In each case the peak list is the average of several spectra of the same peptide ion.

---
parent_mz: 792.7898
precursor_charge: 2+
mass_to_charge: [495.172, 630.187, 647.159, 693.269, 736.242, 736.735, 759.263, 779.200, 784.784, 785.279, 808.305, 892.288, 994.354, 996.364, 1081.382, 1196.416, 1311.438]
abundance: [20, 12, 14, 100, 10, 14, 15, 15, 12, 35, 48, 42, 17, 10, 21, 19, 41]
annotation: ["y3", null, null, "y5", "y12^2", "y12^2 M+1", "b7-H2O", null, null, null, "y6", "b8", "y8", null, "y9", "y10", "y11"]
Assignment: IC[Carbamidomethyl]DDSGEDPTC[Carbamidomethyl]C[Carbamidomethyl]R
Estimated confidence: 99%
Modifications: carbamidomethylation on C2, carbamidomethylation on C11 and carbamidomethylation on C12; Molecular formula: C58H93N19O27S3; Calculated mass: 1583.5650 Da; Intensity explained: 78%; Bond coverage: 8 of 12; Residues whose order the peaks leave open: G6-E7, P9-T10, C11-R13

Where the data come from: This sample is of Zea mays origin. The experiment used CID for fragmentation.